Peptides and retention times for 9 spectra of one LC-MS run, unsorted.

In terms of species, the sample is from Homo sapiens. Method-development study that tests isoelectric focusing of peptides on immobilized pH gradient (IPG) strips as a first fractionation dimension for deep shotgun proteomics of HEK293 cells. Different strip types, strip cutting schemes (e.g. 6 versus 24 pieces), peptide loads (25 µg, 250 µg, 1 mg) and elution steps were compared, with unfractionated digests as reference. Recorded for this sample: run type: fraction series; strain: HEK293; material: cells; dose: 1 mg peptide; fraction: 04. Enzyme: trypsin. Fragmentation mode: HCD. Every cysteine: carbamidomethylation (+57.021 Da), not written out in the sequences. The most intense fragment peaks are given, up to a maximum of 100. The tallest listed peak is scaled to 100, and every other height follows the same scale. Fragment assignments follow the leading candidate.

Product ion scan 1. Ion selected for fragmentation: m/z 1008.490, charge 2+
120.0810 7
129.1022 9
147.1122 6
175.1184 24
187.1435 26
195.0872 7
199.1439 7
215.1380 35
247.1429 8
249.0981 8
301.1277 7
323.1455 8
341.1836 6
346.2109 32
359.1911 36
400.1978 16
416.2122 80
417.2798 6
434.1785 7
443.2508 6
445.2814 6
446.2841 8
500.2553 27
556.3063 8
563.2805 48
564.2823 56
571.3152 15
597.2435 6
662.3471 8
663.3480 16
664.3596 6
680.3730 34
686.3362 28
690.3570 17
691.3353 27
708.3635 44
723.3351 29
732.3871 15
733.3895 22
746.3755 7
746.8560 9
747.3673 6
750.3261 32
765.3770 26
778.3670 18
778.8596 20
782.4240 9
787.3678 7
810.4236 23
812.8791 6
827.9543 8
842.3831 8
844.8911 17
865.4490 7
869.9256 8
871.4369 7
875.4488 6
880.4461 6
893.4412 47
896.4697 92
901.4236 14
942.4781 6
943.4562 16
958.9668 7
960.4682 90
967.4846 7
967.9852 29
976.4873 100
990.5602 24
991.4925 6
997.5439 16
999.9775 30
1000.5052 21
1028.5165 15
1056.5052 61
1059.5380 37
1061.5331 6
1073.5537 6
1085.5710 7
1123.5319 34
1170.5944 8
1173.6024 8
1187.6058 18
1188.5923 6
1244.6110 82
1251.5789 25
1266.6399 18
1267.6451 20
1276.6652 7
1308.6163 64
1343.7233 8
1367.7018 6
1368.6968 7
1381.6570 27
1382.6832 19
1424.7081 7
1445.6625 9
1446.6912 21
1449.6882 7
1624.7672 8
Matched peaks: 175.1184 y1, 750.3261 y5, 960.4682 y7, 1123.5319 y8, 1251.5789 y9, 1308.6163 y10, 1445.6625 y11, 723.3351 y11 2+, 787.3678 y12 2+, 844.8911 y13 2+, 901.4236 y14 2+, 215.1380 b2, 443.2508 b4, 571.3152 b5, 708.3635 b6, 765.3770 b7, 893.4412 b8, 1056.5052 b9, 1266.6399 b11, 400.1978 y3-NH3, 500.2553 y4-CH4SO, 686.3362 y5-CH4SO, 896.4697 y7-CH4SO, 943.4562 y7-NH3, 1059.5380 y8-CH4SO, 1244.6110 y10-CH4SO, 778.8596 y12-NH3 2+, 812.8791 y13-CH4SO 2+, 690.3570 b6-H2O, 691.3353 b6-NH3, 747.3673 b7-H2O, 187.1435 a2, 680.3730 a6, 865.4490 a8, 1028.5165 a9, 976.4873 precursor-CH4SO 2+, 999.9775 precursor-NH3 2+, 323.1455 int QHG, 1267.6451 b11 M+1
Proposed sequence: TLLDQHGQYPIWM[Oxidation]NQR
Match probability: 0.99
RT (min): 51.3

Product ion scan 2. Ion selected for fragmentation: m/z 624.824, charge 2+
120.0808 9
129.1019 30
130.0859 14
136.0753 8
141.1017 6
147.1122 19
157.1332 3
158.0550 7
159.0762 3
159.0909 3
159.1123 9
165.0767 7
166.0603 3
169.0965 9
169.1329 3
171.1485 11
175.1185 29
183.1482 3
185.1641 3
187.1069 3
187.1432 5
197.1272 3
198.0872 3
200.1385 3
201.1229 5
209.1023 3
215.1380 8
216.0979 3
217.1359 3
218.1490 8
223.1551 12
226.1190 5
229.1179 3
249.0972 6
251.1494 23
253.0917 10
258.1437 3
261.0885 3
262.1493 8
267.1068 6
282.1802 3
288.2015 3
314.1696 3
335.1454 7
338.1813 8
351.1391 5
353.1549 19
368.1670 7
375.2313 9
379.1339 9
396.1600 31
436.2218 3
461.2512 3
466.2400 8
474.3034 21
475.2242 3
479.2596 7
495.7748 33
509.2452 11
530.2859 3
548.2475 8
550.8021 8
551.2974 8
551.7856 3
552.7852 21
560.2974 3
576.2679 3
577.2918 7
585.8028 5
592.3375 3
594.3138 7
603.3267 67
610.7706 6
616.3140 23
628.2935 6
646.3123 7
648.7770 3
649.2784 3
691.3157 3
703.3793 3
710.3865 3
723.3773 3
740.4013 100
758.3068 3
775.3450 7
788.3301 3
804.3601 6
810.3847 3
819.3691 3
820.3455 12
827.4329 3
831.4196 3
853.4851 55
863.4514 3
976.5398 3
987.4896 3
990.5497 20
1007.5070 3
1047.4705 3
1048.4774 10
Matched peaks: 175.1185 y1, 262.1493 y2, 375.2313 y3, 474.3034 y4, 740.4013 y6, 853.4851 y7, 990.5497 y8, 495.7748 y8 2+, 396.1600 b3, 509.2452 b4, 775.3450 b6, 987.4896 b8, 723.3773 y6-NH3, 550.8021 y9-H2O 2+, 551.2974 y9-NH3 2+, 379.1339 b3-NH3, 628.2935 b5-H2O, 368.1670 a3, 616.3140 precursor-NH3 2+, 201.1229 int LS, 223.1551 int HL-CO, 229.1179 int EV, 249.0972 int HE-H2O, 251.1494 int HL, 267.1068 int HE, 479.2596 int LHEV
Proposed sequence: [Carbamyl]-SQHLHEVLSR
Match probability: 0.99
RT (min): 14.0

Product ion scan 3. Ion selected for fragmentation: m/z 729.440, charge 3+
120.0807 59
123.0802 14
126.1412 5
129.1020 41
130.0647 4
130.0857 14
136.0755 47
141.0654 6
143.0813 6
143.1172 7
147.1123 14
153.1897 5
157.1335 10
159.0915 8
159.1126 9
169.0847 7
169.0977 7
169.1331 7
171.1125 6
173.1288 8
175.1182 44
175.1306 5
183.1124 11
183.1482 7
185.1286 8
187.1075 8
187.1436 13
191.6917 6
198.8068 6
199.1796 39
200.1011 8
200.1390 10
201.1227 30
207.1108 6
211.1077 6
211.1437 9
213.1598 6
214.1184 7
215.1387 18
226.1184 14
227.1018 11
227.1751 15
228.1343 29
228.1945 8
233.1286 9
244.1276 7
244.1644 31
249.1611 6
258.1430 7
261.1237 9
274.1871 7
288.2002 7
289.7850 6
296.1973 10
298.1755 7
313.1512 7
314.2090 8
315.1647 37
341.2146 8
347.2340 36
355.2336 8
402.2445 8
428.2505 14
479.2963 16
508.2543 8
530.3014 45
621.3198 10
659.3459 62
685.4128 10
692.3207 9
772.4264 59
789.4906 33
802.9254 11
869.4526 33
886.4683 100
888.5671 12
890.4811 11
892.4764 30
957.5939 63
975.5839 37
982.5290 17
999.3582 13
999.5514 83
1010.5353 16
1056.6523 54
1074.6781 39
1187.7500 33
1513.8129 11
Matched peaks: 175.1182 y1, 274.1871 y2, 402.2445 y3, 530.3014 y4, 659.3459 y5, 772.4264 y6, 886.4683 y7, 999.5514 y8, 227.1751 b2, 789.4906 b7, 888.5671 b8, 975.5839 b9, 1074.6781 b10, 1187.7500 b11, 869.4526 y7-NH3, 982.5290 y8-NH3, 957.5939 b9-H2O, 479.2963 b9-H2O 2+, 1056.6523 b10-H2O, 199.1796 a2, 143.1172 int AV-CO, 159.1126 int VS-CO, 169.0977 int VS-H2O, 171.1125 int AV, 187.1075 int VS, 200.1011 int QA, 200.1390 int LN-CO, 213.1598 int VI, 228.1343 int LN, 258.1430 int AVS, 341.2146 int ILN
Proposed sequence: LLILHQAVSVILNLEQQVR
Match probability: 0.90
RT (min): 169.4

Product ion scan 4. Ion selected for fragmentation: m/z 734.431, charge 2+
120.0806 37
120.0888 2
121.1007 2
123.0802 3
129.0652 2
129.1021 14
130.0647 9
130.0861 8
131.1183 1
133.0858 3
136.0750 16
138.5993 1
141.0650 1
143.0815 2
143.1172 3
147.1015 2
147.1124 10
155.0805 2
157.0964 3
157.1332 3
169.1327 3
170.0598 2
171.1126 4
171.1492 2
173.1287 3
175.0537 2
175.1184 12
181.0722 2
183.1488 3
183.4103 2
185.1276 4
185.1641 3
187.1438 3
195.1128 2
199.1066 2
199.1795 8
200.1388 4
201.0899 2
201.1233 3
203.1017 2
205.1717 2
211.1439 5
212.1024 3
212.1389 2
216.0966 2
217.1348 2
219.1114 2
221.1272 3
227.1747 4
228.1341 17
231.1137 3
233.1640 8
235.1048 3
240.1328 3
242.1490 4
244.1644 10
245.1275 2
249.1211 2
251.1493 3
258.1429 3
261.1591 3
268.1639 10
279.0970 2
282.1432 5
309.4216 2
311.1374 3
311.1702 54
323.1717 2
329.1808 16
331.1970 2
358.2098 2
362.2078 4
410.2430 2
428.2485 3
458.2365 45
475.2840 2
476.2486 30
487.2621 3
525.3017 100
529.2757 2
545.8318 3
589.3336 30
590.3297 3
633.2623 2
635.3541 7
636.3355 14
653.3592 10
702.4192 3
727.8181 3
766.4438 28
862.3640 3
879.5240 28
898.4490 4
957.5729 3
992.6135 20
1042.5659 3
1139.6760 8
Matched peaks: 147.1124 y1, 244.1644 y2, 331.1970 y3, 428.2485 y4, 525.3017 y5, 653.3592 y6, 766.4438 y7, 879.5240 y8, 992.6135 y9, 1139.6760 y10, 228.1341 b2, 329.1808 b3, 476.2486 b4, 589.3336 b5, 702.4192 b6, 129.1021 y1-H2O, 130.0861 y1-NH3, 410.2430 y4-H2O, 635.3541 y6-H2O, 636.3355 y6-NH3, 311.1702 b3-H2O, 458.2365 b4-H2O, 200.1388 a2, 195.1128 int PP, 199.1795 int LL-CO, 221.1272 int TF-CO, 227.1747 int LL, 231.1137 int TF-H2O, 233.1640 int FL-CO, 242.1490 int LQ, 249.1211 int TF, 261.1591 int FL, 282.1432 int PPS, 323.1717 int QPP, 362.2078 int LTF, 120.0806 imm. F
Proposed sequence: [Carbamyl]-ALTFLLLQPPSPK
Match probability: 0.99
RT (min): 171.9

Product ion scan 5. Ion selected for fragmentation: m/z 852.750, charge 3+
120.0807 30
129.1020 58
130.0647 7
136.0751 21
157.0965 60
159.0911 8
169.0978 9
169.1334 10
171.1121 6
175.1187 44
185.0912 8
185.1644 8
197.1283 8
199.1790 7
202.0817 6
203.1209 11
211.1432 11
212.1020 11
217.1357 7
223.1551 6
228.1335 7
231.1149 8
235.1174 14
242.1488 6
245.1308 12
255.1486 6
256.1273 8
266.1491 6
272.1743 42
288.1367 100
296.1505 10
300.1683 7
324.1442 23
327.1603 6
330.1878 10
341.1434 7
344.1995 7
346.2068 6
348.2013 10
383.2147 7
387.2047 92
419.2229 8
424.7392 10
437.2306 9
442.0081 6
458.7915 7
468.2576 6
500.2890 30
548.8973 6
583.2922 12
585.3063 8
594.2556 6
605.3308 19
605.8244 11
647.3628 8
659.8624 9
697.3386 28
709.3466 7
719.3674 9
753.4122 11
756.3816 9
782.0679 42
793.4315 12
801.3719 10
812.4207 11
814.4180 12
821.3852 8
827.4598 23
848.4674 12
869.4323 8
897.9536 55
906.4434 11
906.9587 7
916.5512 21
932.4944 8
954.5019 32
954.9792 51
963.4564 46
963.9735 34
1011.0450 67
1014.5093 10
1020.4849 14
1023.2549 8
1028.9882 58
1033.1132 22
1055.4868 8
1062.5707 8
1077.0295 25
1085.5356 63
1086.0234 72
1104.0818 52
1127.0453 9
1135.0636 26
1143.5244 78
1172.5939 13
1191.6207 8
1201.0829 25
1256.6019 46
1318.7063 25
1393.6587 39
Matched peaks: 175.1187 y1, 383.2147 y3, 583.2922 y5, 1143.5244 y10, 1256.6019 y11, 1393.6587 y12, 697.3386 y12 2+, 906.4434 y16 2+, 963.4564 y17 2+, 1028.9882 y18 2+, 1085.5356 y19 2+, 1135.0636 y20 2+, 157.0965 b1, 288.1367 b2, 387.2047 b3, 500.2890 b4, 1020.4849 y18-NH3 2+, 1077.0295 y19-NH3 2+, 129.1020 a1, 171.1121 int LG, 202.0817 int NS, 203.1209 int MV-CO, 217.1357 int LM-CO, 231.1149 int MV, 245.1308 int LM, 344.1995 int MVL, 120.0807 imm. F
Proposed sequence: [Carbamyl]-IMVLMNSAFLHLGQNNFAEAHR
Match probability: 0.90
Further peaks fit a co-eluting peptide: LPHWLLGNLVSDFVDTFRPTAR, 3+, precursor 852.12. Ions: 211.1432 b2, 348.2013 b3, 647.3628 b5, 848.4674 y7, 1062.5707 y9
RT (min): 175.4

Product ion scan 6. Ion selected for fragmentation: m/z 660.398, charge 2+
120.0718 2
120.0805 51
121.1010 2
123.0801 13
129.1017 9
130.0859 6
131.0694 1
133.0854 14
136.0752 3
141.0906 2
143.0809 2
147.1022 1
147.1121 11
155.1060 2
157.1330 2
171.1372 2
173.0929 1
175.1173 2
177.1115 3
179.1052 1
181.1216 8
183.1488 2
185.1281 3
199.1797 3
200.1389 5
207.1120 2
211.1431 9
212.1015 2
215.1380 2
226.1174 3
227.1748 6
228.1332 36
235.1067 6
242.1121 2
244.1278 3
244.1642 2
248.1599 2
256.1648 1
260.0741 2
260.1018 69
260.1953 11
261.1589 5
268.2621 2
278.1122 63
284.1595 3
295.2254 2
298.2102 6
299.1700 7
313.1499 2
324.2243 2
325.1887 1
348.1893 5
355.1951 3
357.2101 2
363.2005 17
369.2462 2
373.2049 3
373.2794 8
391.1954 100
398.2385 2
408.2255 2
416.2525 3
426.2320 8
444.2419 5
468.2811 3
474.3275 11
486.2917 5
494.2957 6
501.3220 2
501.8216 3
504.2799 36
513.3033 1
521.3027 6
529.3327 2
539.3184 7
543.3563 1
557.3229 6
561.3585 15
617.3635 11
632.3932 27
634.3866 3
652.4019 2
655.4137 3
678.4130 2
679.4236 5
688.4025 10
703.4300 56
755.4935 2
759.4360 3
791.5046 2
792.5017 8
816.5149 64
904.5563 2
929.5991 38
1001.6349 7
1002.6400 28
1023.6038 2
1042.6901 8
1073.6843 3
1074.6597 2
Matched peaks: 147.1121 y1, 260.1953 y2, 373.2794 y3, 474.3275 y4, 561.3585 y5, 632.3932 y6, 703.4300 y7, 816.5149 y8, 929.5991 y9, 1042.6901 y10, 278.1122 b2, 391.1954 b3, 504.2799 b4, 617.3635 b5, 688.4025 b6, 759.4360 b7, 129.1017 y1-H2O, 130.0859 y1-NH3, 260.1018 b2-H2O, 363.2005 a3, 143.0809 int AA, 157.1330 int LA-CO, 185.1281 int LA, 199.1797 int LL-CO, 215.1380 int TL, 227.1748 int LL, 256.1648 int LAA, 261.1589 int FL, 298.2102 int LLA, 369.2462 int LLAA, 373.2049 int ASTL, 120.0805 imm. F
Proposed sequence: [Carbamyl]-SFLLLAASTLLK
Match probability: 0.99
RT (min): 205.9

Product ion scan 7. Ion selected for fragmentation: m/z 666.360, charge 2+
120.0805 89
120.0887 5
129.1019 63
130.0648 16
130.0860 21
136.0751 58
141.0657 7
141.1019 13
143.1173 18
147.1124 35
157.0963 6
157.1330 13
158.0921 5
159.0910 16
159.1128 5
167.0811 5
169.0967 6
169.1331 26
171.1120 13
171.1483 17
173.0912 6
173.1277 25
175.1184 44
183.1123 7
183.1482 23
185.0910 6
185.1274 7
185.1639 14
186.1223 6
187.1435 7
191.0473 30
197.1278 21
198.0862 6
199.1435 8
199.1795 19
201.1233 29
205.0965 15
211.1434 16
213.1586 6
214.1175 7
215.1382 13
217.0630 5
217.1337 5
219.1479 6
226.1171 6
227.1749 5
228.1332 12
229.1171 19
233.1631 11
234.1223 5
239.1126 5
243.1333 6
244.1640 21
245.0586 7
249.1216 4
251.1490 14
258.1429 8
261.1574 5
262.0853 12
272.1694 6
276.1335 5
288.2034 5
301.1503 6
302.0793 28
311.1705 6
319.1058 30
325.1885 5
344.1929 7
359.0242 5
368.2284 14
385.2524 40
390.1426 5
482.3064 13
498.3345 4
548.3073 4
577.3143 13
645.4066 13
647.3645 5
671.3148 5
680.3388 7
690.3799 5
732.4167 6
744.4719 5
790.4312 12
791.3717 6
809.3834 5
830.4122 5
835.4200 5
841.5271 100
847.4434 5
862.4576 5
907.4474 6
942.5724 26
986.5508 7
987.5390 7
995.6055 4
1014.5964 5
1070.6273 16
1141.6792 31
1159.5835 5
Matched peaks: 175.1184 y1, 288.2034 y2, 385.2524 y3, 498.3345 y4, 645.4066 y5, 744.4719 y6, 841.5271 y7, 942.5724 y8, 1070.6273 y10, 1141.6792 y11, 191.0473 b1, 262.0853 b2, 319.1058 b3, 390.1426 b4, 158.0921 y1-NH3, 368.2284 y3-NH3, 995.6055 y9-H2O, 198.0862 b2-CH4SO, 301.1503 int AGAT, 344.1929 int PVF, 120.0805 imm. F
Proposed sequence: [Carbamyl]-M[Oxidation]AGATPVFIPLR
Match probability: 0.99
RT (min): 93.6

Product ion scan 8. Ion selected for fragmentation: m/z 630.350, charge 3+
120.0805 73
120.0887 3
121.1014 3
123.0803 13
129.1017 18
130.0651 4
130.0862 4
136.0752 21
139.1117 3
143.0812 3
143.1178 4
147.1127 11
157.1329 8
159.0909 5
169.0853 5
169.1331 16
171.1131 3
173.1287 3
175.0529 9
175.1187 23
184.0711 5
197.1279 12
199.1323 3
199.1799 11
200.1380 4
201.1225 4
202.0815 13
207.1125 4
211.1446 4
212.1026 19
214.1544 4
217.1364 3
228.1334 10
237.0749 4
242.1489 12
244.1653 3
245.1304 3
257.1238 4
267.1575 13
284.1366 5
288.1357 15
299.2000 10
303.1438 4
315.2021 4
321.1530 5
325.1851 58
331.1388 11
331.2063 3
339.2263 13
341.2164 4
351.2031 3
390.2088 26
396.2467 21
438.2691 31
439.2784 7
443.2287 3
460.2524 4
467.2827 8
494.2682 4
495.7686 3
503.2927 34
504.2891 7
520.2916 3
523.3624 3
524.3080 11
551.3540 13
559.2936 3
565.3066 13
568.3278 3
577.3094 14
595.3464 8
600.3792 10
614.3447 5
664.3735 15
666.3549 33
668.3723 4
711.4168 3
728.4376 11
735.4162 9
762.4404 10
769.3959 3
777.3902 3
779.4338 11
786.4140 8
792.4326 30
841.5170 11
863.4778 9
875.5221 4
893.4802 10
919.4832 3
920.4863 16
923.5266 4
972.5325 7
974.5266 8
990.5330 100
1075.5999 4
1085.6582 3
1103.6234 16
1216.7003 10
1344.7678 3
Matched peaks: 175.1187 y1, 390.2088 y4, 503.2927 y5, 666.3549 y6, 779.4338 y7, 893.4802 y8, 990.5330 y9, 495.7686 y9 2+, 1103.6234 y10, 1216.7003 y11, 1344.7678 y12, 202.0815 b2, 786.4140 b7, 972.5325 y9-H2O, 664.3735 y12-NH3 2+, 184.0711 b2-H2O, 331.1388 b3-H2O, 321.1530 a3, 143.1178 int LG-CO, 169.1331 int PV-CO, 171.1131 int LG, 197.1279 int PV, 200.1380 int VQ-CO, 211.1446 int LP, 212.1026 int PN, 214.1544 int QI-CO, 228.1334 int VQ, 242.1489 int QI, 325.1851 int PVQ, 341.2164 int VQI, 438.2691 int PVQI, 551.3540 int PVQIL, 120.0805 imm. F, 136.0752 imm. Y
Proposed sequence: [Carbamyl]-ASFPVQILPNLYLGSAR
Match probability: 0.90
RT (min): 164.0

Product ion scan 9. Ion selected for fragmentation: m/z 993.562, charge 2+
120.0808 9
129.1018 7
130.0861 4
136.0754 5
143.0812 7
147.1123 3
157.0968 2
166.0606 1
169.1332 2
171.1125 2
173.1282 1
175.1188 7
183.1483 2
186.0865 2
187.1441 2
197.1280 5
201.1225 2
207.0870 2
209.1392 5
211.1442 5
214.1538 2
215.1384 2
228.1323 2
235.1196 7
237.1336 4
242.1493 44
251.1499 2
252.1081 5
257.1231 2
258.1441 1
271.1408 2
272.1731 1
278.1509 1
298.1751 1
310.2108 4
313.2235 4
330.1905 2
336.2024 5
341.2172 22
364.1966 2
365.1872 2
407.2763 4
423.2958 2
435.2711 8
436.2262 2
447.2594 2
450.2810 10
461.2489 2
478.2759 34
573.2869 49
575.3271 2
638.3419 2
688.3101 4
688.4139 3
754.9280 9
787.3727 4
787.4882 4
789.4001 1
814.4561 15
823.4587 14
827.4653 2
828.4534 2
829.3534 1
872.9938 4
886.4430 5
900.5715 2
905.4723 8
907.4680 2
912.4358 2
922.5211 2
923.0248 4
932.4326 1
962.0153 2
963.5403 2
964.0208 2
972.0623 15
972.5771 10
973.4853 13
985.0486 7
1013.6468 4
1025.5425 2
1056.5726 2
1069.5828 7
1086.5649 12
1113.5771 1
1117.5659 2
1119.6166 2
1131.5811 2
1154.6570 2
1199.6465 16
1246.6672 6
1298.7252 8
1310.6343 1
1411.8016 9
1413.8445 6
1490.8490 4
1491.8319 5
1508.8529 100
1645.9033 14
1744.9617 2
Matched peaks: 175.1188 y1, 436.2262 y3, 573.2869 y4, 688.3101 y5, 787.3727 y6, 886.4430 y7, 973.4853 y8, 1086.5649 y9, 1199.6465 y10, 1298.7252 y11, 1411.8016 y12, 1508.8529 y13, 754.9280 y13 2+, 1645.9033 y14, 823.4587 y14 2+, 1744.9617 y15, 872.9938 y15 2+, 922.5211 y16 2+, 143.0812 b1, 242.1493 b2, 341.2172 b3, 478.2759 b4, 575.3271 b5, 688.4139 b6, 787.4882 b7, 900.5715 b8, 1013.6468 b9, 1413.8445 b13, 1490.8490 y13-H2O, 1491.8319 y13-NH3, 814.4561 y14-H2O 2+, 214.1538 a2, 313.2235 a3, 450.2810 a4, 985.0486 precursor-NH3 2+, 173.1282 int LS-CO, 183.1483 int PL-CO, 201.1225 int LS, 209.1392 int VH-CO, 211.1442 int PL, 235.1196 int HP, 237.1336 int VH, 310.2108 int PLV, 336.2024 int VVH, 423.2958 int PLVL, 120.0808 imm. F, 923.0248 y16 2+ M+1
Proposed sequence: [Carbamyl]-VVVHPLVLLSVVDHFNR
Match probability: 0.99
RT (min): 154.6